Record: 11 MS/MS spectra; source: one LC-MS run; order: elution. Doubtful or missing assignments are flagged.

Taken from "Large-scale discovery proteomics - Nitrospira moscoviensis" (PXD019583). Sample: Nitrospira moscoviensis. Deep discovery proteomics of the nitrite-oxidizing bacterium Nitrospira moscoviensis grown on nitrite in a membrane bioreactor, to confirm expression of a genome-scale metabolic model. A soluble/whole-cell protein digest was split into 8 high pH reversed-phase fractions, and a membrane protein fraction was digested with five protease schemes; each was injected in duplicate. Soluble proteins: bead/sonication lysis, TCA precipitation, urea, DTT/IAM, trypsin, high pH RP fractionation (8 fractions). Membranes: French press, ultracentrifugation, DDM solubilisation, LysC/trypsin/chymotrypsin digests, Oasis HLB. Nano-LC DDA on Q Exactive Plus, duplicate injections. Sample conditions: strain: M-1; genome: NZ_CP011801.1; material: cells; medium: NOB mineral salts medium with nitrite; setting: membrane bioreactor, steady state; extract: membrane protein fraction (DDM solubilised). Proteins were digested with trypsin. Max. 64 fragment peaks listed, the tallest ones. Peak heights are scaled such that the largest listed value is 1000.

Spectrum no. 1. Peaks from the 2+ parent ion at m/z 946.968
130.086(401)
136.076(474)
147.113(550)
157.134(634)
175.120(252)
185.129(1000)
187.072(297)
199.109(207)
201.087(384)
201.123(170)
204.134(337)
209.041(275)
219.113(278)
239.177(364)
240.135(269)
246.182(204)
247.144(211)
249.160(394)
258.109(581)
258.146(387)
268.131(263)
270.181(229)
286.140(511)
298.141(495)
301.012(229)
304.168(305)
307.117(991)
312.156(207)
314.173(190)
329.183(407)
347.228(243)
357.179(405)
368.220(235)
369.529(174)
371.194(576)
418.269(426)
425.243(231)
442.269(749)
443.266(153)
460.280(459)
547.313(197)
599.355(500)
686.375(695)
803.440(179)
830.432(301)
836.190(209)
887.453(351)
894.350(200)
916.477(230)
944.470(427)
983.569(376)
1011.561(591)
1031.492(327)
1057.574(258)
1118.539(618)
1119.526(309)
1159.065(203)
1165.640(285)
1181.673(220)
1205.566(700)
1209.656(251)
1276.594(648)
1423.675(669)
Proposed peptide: LAEGVFASSSGGPGT(fo)EATVK, probability 0.85 / something else, probability 0.15
Labelled peaks:
y(1) +K	147.113
y(2) +V	246.182
y(3) +T	347.228
y(4) +A	418.269
y(5) +E	547.313
y(8) +PGT(fo)	830.432
y(9) +G	887.453
y(10) +G	944.470
y(11) +S	1031.492
y(12) +S	1118.539
y(13) +S	1205.566
y(14) +A	1276.594
y(15) +F	1423.675
b(2) +LA	185.129
b(3) +E	314.173
b(4) +G	371.194
y(1)-NH3	130.086
a(2)	157.134
internal-AEG	258.109
internal-EGV-H2O	268.131
internal-EGV	286.140
internal-GVF	304.168
internal-AEGV	357.179

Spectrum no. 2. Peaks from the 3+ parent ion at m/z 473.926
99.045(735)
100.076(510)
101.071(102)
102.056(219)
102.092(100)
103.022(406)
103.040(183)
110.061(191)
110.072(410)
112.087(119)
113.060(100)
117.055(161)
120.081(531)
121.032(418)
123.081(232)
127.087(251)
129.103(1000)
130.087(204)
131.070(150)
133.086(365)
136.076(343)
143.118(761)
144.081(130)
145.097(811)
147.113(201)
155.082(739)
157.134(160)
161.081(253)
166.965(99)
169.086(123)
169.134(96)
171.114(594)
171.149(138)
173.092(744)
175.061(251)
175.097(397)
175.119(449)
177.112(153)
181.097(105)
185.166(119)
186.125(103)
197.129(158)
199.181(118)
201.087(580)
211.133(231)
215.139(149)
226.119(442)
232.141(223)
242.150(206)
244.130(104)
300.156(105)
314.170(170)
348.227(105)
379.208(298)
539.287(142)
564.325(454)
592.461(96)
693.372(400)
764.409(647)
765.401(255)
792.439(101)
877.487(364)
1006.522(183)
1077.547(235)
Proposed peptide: ATAVAELAEK(cam)FGR, probability 0.75 / something else, probability 0.25
Labelled peaks:
y(1) +R	175.119
y(2) +G	232.141
y(3) +F	379.208
y(4) +K(cam)	564.325
y(5) +E	693.372
y(6) +A	764.409
y(7) +L	877.487
y(8) +E	1006.522
y(9)^2 +A	539.287
b(2) +AT	173.092
b(3) +A	244.130
b(2)-H2O	155.082
b(3)-H2O	226.119
a(2)	145.097
internal-AVA	242.150
internal-VAE	300.156
internal-AEL	314.170
imm. E	102.056
imm. R-NH3	112.087
imm. F	120.081

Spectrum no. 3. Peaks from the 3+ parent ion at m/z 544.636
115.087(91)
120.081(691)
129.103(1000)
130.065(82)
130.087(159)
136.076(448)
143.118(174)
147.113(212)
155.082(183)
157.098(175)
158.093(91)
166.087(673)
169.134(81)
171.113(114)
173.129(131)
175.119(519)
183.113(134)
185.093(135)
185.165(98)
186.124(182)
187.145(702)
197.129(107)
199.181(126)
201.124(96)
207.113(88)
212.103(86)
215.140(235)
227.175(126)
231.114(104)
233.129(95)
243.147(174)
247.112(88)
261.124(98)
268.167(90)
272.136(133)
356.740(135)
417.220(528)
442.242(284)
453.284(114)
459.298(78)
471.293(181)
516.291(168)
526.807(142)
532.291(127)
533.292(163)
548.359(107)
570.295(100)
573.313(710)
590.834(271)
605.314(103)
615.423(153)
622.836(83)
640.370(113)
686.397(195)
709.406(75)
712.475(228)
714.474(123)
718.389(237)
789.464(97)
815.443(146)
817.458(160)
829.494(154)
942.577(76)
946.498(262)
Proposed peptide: AVRN(deam)YLVELGVGANR, probability 0.95
Labelled peaks:
y(1) +R	175.119
y(4) +GAN	417.220
y(5) +V	516.291
y(6) +G	573.313
y(7) +L	686.397
y(8) +E	815.443
b(2) +AV	171.113
b(4) +RN(deam)	442.242
b(5) +Y	605.314
b(6) +L	718.389
b(7) +V	817.458
b(8) +E	946.498
y(1)-NH3	158.093
y(2)-NH3	272.136
a(2)	143.118
a(7)	789.464
imm. Y	136.076

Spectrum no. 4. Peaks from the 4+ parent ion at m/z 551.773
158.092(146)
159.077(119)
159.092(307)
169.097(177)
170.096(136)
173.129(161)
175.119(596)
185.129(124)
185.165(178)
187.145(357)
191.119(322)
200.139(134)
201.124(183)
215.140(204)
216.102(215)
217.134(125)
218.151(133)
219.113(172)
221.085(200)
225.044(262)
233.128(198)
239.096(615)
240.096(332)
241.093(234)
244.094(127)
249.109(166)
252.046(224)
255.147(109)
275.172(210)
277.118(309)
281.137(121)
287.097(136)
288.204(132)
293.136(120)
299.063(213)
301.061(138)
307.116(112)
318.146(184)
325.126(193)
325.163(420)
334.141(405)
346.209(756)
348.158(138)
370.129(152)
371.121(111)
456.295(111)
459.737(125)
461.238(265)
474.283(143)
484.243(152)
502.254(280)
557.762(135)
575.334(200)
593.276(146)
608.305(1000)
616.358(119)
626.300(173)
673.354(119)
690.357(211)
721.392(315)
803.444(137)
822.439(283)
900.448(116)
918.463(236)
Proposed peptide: (fo)-KHHAPYGVFEGMTIFDAGAK, probability 0.70 / K(fo)HHAPYGVFEGMTIFDAGAK, probability 0.05 / something else, probability 0.25
The site of the modification is ambiguous.
Labelled peaks for the first candidate:
y(2) +AK	218.151
y(3) +G	275.172
y(4) +A	346.209
y(5) +D	461.238
y(6) +F	608.305
y(7) +I	721.392
y(8) +T	822.439
b(4)	502.254
b(8)	918.463
b(8)^2	459.737
b(11)^2 +FEG	626.300
y(2)-H2O	200.139
y(2)-NH3	201.124
b(4)-H2O	484.243
b(8)-H2O	900.448
internal-DAG	244.094
internal-PYG	318.146
internal-FEG	334.141

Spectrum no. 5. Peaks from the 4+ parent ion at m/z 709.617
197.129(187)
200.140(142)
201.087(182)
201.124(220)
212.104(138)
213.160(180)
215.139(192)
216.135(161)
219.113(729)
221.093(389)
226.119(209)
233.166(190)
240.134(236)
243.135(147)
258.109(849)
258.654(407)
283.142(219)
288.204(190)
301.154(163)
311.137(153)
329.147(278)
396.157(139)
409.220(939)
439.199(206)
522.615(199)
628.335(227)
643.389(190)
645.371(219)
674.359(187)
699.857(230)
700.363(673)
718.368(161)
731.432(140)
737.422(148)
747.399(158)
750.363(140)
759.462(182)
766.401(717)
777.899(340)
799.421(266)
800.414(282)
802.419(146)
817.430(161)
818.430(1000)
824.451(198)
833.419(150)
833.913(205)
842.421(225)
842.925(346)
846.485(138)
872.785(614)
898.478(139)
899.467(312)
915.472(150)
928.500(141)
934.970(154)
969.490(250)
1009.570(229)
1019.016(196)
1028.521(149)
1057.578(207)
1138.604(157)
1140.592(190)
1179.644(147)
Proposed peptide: AFYGVGSVVGVRNEPLAWDTAENRAR via the M+1 peak, probability 0.90
Labelled peaks:
y(4)^2	258.654
y(7) +TAE	817.430
y(7)^2	409.220
y(12)^2	700.363
y(20)^3	747.399
y(21)^3 +G	766.401
y(22)^3 +V	799.421
y(23)^3 +G	818.430
y(24)^3 +Y	872.785
b(2) +AF	219.113
b(4) +YG	439.199
b(14)^2	718.368
y(17)-NH3^2	969.490
y(18)-NH3^2	1019.016
y(21)-NH3^2	1140.592
internal-AE	201.087
internal-YG	221.093
internal-FY-CO	283.142
internal-GVGS	301.154
internal-FY	311.137

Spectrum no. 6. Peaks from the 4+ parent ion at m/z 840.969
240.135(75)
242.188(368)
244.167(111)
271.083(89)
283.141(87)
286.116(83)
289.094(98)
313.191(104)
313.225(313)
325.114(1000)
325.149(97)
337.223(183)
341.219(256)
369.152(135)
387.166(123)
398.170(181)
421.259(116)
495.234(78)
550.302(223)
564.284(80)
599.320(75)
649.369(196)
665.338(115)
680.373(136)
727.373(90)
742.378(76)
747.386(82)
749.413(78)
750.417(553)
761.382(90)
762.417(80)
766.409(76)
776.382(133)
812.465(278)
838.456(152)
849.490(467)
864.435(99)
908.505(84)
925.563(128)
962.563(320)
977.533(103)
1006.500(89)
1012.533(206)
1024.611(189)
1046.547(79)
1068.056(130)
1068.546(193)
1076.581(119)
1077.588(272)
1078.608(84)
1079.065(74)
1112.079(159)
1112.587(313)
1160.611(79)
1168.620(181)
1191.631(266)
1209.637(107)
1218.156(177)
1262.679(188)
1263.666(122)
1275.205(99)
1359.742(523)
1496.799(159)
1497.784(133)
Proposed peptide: IKAINGNTIVLAQGLKNDHPANDIVTVEFVR via the M+1 peak, probability 0.99
Labelled peaks:
y(3) +FVR	421.259
y(4) +E	550.302
y(5) +V	649.369
y(6) +T	750.417
y(7) +V	849.490
y(8) +I	962.563
y(9) +D	1077.588
y(10) +N	1191.631
y(11) +A	1262.679
y(12) +P	1359.742
y(12)^2	680.373
y(13) +H	1496.799
y(18)^2	1012.533
y(19)^2 +Q	1076.581
y(20)^2 +A	1112.079
y(21)^2 +L	1168.620
y(22)^2 +V	1218.156
b(2) +IK	242.188
b(3) +A	313.225
b(8)	812.465
b(9) +I	925.563
b(10) +V	1024.611
y(19)-NH3^2	1068.056
y(22)-NH3^2	1209.637
b(9)-NH3	908.505
internal-PAN	283.141
internal-NGN	286.116
internal-NGNT	387.166
internal-PAND	398.170
internal-KNDH	495.234
y(20)^2+i	1112.587

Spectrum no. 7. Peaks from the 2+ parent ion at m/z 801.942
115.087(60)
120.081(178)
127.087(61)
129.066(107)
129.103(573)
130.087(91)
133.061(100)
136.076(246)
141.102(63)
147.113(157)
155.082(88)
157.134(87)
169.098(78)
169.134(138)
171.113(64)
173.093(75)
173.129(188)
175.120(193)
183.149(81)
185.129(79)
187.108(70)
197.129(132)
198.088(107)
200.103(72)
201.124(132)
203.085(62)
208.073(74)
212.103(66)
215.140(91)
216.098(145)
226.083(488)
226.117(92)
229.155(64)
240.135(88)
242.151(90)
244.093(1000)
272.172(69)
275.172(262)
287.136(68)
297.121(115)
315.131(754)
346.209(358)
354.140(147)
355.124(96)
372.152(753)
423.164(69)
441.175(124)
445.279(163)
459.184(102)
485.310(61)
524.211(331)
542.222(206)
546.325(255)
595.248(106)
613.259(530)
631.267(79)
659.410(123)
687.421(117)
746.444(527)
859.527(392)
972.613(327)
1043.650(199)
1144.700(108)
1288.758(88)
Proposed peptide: (fo)-SQAGSTALISLTVAGAK, probability 0.90
Labelled peaks:
y(1) +K	147.113
y(3) +GA	275.172
y(4) +A	346.209
y(5) +V	445.279
y(6) +T	546.325
y(7) +L	659.410
y(8) +S	746.444
y(9) +I	859.527
y(10) +L	972.613
y(11) +A	1043.650
y(12) +T	1144.700
y(14) +GS	1288.758
b(2) +(fo)-SQ	244.093
b(3) +A	315.131
b(4) +G	372.152
b(5) +S	459.184
b(7) +TA	631.267
y(1)-H2O	129.103
y(1)-NH3	130.087
y(2)-NH3	201.124
b(2)-H2O	226.083
b(3)-H2O	297.121
b(4)-H2O	354.140
b(4)-NH3	355.124
b(5)-H2O	441.175
b(6)-H2O	542.222
b(7)-H2O	613.259
a(2)	216.098
a(3)	287.136
internal-AG	129.066
internal-TA-H2O	155.082
internal-AL-CO	157.134
internal-VA	171.113
internal-TA	173.093
internal-AL	185.129
internal-LT-H2O	197.129
internal-QA	200.103
internal-LT	215.140

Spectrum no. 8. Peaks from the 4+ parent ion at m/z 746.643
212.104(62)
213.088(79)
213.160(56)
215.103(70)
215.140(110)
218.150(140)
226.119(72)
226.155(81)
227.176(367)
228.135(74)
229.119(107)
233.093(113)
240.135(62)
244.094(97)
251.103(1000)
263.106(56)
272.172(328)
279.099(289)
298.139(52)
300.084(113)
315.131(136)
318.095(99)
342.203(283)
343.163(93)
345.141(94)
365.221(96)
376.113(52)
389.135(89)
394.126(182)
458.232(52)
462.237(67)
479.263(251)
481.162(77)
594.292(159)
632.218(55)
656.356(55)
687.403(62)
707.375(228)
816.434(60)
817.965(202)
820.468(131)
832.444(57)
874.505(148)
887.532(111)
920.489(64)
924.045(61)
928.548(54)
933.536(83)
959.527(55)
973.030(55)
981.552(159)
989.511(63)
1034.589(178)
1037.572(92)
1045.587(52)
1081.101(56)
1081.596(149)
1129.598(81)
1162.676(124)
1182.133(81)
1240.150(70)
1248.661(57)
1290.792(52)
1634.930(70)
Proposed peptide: LLDYDSDAQDVITQDKKTLLLDNFAK via the M+1 peak, probability 0.99
Labelled peaks:
y(2) +AK	218.150
y(3) +F	365.221
y(4) +N	479.263
y(4)^2	240.135
y(5) +D	594.292
y(6) +L	707.375
y(7) +L	820.468
y(8) +L	933.536
y(9) +T	1034.589
y(10) +K	1162.676
y(11) +K	1290.792
y(14) +TQD	1634.930
y(14)^2	817.965
y(15)^2 +I	874.505
y(16)^2 +V	924.045
y(17)^2 +D	981.552
y(18)^2 +Q	1045.587
y(19)^2 +A	1081.101
y(21)^2 +SD	1182.133
b(2) +LL	227.176
b(3) +D	342.203
y(4)-NH3	462.237
y(17)-NH3^2	973.030
b(20)-H2O^2	1129.598
internal-VI	213.160
internal-DV	215.103
internal-IT	215.140
internal-LD	229.119
internal-QD	244.094
internal-DY-CO	251.103
internal-DY	279.099
internal-DSD-H2O	300.084
internal-DAQ	315.131
internal-DSD	318.095
internal-QDV	343.163
internal-TQD	345.141
internal-DSDA	389.135
internal-DYD	394.126
internal-DYDS	481.162
y(19)^2+i	1081.596

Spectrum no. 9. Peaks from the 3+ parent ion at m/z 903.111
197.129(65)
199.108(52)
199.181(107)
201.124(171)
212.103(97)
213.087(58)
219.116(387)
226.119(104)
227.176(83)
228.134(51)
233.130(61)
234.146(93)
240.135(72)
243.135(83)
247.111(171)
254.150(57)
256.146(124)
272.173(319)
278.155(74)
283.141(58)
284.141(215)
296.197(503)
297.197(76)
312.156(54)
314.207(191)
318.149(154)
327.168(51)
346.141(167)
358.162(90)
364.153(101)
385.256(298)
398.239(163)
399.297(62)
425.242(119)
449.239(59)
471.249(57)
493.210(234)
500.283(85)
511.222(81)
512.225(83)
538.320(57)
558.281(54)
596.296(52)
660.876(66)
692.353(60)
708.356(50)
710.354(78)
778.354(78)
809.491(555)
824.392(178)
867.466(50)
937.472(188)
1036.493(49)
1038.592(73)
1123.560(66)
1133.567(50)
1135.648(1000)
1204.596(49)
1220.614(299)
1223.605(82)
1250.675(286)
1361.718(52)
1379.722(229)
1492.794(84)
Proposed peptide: M(ox)VAETMVKESLSYPWLNNFSQSK via the M+2 peak, probability 0.99
Labelled peaks:
y(2) +SK	234.146
y(4) +SQ	449.239
y(5) +F	596.296
y(6) +N	710.354
y(7) +N	824.392
y(8) +L	937.472
y(9) +W	1123.560
y(10) +P	1220.614
b(2) +M(ox)V	247.111
b(3) +A	318.149
b(7)	778.354
b(3)-CH4SO	254.150
a(2)	219.116

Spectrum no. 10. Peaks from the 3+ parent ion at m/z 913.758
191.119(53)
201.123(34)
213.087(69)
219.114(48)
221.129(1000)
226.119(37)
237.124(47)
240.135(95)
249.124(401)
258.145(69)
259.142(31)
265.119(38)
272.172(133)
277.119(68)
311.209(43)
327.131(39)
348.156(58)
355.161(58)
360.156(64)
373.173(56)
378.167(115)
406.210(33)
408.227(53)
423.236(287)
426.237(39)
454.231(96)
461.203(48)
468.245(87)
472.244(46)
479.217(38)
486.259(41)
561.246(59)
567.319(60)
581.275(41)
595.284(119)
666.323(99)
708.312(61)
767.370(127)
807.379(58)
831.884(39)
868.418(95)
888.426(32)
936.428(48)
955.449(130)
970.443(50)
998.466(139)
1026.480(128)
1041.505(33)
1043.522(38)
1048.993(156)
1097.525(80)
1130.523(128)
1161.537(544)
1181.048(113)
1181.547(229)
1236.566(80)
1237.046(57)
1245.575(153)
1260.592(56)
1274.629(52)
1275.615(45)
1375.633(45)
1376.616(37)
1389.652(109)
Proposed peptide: TFETYTGYLMRDYAASTTAGDFTR via the M+1 peak, probability 0.99
Labelled peaks:
y(3) +FTR	423.236
y(5) +GD	595.284
y(6) +A	666.323
y(7) +T	767.370
y(8) +T	868.418
y(9) +S	955.449
y(10) +A	1026.480
y(11) +A	1097.525
y(12) +Y	1260.592
y(15)^2 +MRD	831.884
y(16)^2 +L	888.426
y(18)^2 +GY	998.466
y(19)^2 +T	1048.993
y(20)^2 +Y	1130.523
y(21)^2 +T	1181.048
y(22)^2 +E	1245.575
b(2) +TF	249.124
b(3) +E	378.167
b(4) +T	479.217
y(2)-NH3	259.142
y(3)-NH3	406.210
y(22)-H2O^2	1236.566
y(22)-NH3^2	1237.046
b(3)-H2O	360.156
b(4)-H2O	461.203
a(2)	221.129
internal-TY-CO	237.124
internal-TY	265.119
internal-FE	277.119
y(21)^2+i	1181.547

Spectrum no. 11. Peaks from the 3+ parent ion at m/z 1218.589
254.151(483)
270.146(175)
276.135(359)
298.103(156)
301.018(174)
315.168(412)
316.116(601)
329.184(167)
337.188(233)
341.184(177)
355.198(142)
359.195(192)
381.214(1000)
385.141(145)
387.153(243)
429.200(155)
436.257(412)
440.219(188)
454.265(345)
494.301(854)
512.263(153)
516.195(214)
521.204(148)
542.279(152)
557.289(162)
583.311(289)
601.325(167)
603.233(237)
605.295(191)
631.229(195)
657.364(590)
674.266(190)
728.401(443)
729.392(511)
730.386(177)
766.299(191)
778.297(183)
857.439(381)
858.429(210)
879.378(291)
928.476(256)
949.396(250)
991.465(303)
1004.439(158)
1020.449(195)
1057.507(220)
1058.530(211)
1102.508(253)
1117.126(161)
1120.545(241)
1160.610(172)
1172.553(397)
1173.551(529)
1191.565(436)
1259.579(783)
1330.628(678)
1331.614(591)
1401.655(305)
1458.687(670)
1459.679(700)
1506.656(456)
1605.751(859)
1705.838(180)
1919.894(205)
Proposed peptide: ATVSLEQFDEAAEDLISQVFGAASDEAEAYLYAK via the M+2 peak, probability 0.99
Labelled peaks:
y(3) +YAK	381.214
y(4) +L	494.301
y(5) +Y	657.364
y(5)^2	329.184
y(6) +A	728.401
y(7) +E	857.439
y(8) +A	928.476
y(9) +E	1057.507
y(10) +D	1172.553
y(11) +S	1259.579
y(12) +A	1330.628
y(13) +A	1401.655
y(14) +G	1458.687
y(15) +F	1605.751
y(18) +SQV	1919.894
b(4)	359.195
b(6) +LE	601.325
b(7) +Q	729.392
b(9) +FD	991.465
b(11) +EA	1191.565
b(14) +AED	1506.656
b(3)-H2O	254.151
b(4)-H2O	341.184
b(5)-H2O	454.265
b(6)-H2O	583.311
b(8)-H2O	858.429
b(10)-H2O	1102.508
b(11)-H2O	1173.551
internal-QF	276.135
internal-DEA-H2O	298.103
internal-SQV	315.168
internal-DEA	316.116
internal-DEAA	387.153
internal-AEDL	429.200
internal-YLY	440.219
y(14)+i	1459.679